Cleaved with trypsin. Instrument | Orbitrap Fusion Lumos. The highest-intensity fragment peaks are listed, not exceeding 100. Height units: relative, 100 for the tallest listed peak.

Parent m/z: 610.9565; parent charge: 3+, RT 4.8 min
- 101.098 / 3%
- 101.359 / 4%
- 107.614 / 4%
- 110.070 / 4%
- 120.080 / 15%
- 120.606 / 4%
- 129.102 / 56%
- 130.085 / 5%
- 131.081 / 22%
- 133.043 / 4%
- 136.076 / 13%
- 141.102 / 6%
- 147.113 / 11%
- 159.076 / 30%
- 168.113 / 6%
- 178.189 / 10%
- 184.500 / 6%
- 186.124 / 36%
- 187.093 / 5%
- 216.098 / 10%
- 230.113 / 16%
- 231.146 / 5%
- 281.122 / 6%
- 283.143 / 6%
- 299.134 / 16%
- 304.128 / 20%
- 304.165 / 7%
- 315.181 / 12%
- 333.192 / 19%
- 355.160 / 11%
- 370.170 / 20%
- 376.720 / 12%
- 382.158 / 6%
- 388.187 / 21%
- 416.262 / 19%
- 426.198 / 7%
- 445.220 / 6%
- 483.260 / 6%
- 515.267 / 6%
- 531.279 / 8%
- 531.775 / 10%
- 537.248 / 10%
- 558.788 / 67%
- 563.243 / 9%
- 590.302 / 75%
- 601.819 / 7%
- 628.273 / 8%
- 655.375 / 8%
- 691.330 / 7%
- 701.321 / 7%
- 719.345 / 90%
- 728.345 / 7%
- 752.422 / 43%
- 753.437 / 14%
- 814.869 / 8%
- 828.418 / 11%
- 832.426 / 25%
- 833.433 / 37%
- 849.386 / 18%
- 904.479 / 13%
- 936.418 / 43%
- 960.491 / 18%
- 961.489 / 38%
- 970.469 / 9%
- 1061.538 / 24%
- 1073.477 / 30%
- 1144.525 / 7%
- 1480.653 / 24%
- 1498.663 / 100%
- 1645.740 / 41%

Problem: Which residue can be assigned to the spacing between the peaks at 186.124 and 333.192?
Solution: The gap comes to 147.068. The residue that fits is phenylalanine (F), residue mass 147.068.

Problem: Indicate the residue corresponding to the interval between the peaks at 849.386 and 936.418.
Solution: That is a gap of 87.032, so it matches serine (S) (residue mass 87.032).

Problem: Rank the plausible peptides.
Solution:
1. GKFPEQAHSSAC(cam)DALGR	very high, 99%

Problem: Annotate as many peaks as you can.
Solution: imm. H (110.070); imm. F (120.080); imm. C(cam) (133.043); b2-H2O (168.113); b2 (186.124); b3-H2O (315.181); b3 (333.192); internal PEQ (355.160); y4 (416.262); internal PEQA (426.198); y5 (531.279); y10++ (537.248); y12-NH3++ (628.273); y6 (691.330); y13++ (701.321); y15-NH3++ (814.869); y8 (849.386); y9 (936.418); y10 (1073.477); y11 (1144.525); y14-H2O (1480.653); y14 (1498.663); y15 (1645.740)

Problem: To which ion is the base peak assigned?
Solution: m/z 1498.663: y14, the last 14 residues (PEQAHSSACDALGR), charge 1+.

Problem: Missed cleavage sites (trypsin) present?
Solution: The number of missed sites is 1: after K2.

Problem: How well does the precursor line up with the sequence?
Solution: Theoretical m/z = 610.9566, thus error = -0.1 ppm.